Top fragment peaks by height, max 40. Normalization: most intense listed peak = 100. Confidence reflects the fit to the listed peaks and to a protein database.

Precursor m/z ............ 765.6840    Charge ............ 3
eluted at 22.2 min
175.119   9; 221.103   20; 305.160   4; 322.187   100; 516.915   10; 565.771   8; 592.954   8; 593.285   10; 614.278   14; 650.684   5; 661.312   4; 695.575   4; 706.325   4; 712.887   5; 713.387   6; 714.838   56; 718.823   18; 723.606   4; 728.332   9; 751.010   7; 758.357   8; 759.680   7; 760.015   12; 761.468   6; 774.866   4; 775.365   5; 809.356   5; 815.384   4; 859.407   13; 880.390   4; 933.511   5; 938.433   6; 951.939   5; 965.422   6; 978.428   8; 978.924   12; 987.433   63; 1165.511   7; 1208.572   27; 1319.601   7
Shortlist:
  GSGTTDLDFRDRDTPHSDFR: good, 90%
Modified residues: none
Formula: C95H143N31O36
Calculated monoisotopic mass: 2294.0312 Da
Mass error: -0.4 ppm
Share of listed intensity explained: 58%
Backbone bonds with an ion: 7 of 19
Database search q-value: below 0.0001
Organism: Homo sapiens
Fragment annotation: 175.119 [y1] | 305.160 [y2-NH3] | 322.187 [y2] | 565.771 [y9 2+] | 614.278 [b7-H2O] | 661.312 [y5] | 718.823 [b13 2+] | 758.357 [y6] | 759.680 [p-H2O 3+] | 760.015 [p-NH3 3+] | 774.866 [y12 2+] | 775.365 [y12 2+ isotope] | 809.356 [b15-NH3 2+] | 859.407 [y7] | 978.428 [b18-H2O 2+] | 978.924 [b18-NH3 2+] | 987.433 [b18 2+] | 1165.511 [b11]

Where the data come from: This sample is of Homo sapiens origin. Sample conditions: strain: HEK293T; material: cells; treatment: paclitaxel (mitotic arrest); time: mitosis; medium: DMEM with 10% fetal bovine serum; extract: anti-FLAG immunoprecipitation, in-gel digest. The protein sample was treated with trypsin for digestion. Instrument and fragmentation method: Q Exactive HF, HCD.